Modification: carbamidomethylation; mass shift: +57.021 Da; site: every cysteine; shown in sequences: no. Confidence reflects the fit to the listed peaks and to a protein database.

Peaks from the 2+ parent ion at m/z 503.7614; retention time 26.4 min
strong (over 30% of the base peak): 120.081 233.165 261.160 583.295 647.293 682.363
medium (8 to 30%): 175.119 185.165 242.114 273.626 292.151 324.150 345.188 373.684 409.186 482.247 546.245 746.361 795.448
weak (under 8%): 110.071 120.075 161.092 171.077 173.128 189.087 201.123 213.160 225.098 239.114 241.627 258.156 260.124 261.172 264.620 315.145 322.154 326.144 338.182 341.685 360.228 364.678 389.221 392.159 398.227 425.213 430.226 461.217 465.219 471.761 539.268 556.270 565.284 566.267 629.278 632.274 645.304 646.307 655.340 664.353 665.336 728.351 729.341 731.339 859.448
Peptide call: FLVTHSM(+15.99)R
Conf.: firm
Mods: oxidation on M7; Molecular formula: C44H71N13O12S; Monoisotopic mass: 1005.5066 Da; Precursor error: +1.6 ppm; Bond coverage: 7 of 7; Source protein: Protein disulfide-isomerase A2 (PDIA2, Q13087); Protein's organism: Homo sapiens
Annotation: 110.071 is imm(H), 120.081 is imm(F), 173.128 is VT-CO internal, 175.119 is y(1), 185.165 is LV-CO internal, 201.123 is VT internal, 213.160 is LV internal, 225.098 is HS internal, 233.165 is a(2), 239.114 is TH internal, 241.627 is y(4)-CH4SO²⁺, 258.156 is y(2)-CH4SO, 261.160 is b(2), 264.620 is y(4)-H2O²⁺, 273.626 is y(4)²⁺, 292.151 is y(5)-CH4SO²⁺, 315.145 is y(5)-H2O²⁺, 322.154 is y(2), 324.150 is y(5)²⁺, 326.144 is THS internal, 338.182 is VTH internal, 341.685 is y(6)-CH4SO²⁺, 345.188 is y(3)-CH4SO, 360.228 is b(3), 364.678 is y(6)-H2O²⁺, 373.684 is y(6)²⁺, 392.159 is y(3)-NH3, 398.227 is y(7)-CH4SO²⁺, 409.186 is y(3), 425.213 is VTHS internal, 430.226 is y(7)²⁺, 471.761 is p-CH4SO²⁺, 482.247 is y(4)-CH4SO, 546.245 is y(4), 583.295 is y(5)-CH4SO, 629.278 is y(5)-H2O, 647.293 is y(5), 682.363 is y(6)-CH4SO, 728.351 is y(6)-H2O, 729.341 is y(6)-NH3, 746.361 is y(6), 795.448 is y(7)-CH4SO, 859.448 is y(7)

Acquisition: Species of origin: Homo sapiens. Conditions of this sample: clinical group: histologically normal; time: adult; material: pancreas; extract: SDS-PAGE gel protein fractionation; method: gel fractionation, LTQ Orbitrap Elite; fraction: 12. Protease: trypsin. The fragmentation method was HCD.